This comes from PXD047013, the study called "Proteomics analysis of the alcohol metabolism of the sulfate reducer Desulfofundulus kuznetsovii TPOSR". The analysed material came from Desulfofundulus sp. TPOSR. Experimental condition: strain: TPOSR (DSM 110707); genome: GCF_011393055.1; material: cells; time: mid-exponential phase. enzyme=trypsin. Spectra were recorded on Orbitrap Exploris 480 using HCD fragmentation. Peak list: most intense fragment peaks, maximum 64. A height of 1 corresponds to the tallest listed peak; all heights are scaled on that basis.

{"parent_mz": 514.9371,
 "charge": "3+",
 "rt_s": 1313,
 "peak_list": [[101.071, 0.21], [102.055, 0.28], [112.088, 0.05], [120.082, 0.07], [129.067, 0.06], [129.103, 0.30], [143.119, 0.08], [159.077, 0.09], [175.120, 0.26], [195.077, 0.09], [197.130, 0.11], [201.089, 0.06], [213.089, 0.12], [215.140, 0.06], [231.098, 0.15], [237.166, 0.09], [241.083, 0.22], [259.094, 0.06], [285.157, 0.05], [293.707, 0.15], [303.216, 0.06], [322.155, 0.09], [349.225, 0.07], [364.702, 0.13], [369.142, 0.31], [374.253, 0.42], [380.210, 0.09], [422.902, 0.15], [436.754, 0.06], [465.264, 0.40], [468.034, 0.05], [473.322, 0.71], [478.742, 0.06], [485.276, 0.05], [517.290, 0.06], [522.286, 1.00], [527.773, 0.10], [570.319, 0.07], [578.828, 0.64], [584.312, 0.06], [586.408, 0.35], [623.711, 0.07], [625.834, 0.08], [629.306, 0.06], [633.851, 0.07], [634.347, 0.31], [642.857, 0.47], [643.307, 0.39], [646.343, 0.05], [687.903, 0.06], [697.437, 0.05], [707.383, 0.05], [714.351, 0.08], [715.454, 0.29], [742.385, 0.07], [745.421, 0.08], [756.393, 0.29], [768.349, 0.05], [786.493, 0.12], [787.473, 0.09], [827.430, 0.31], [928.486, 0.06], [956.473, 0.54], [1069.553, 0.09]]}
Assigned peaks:
y9^2 522.286
y10^2 578.828
y11^2 642.857
y8^2 465.264
y11-NH3^2 634.347
b3-H2O 369.142
a1 102.055
y1 175.120
b2-H2O 241.083
imm. Q 101.071
a2 231.098
y6^2 380.210
y10-NH3^2 570.319
y6-NH3 742.385
y11-H2O^2 633.851
y4 517.290
y5-NH3 629.306
y7^2 436.754
b2 259.094
y12^2 707.383
imm. R-NH3 112.088
int. ING 285.157
Proposed peptides: {"EEQINGLLEEGRR": 0.99}
Modified residues: none
Formula: C63H107N21O24
Calculated mass: 1541.7798 Da
From protein: Iron-only hydrogenase maturation protein HydG (SAMN02745219_01259, A0A1M6ENG3)
Position in protein: 11-23
Neutral mass: 1541.789 Da
Cleavage: one end was not made by the enzyme
Order taken from the database: L8-E9, E10-R12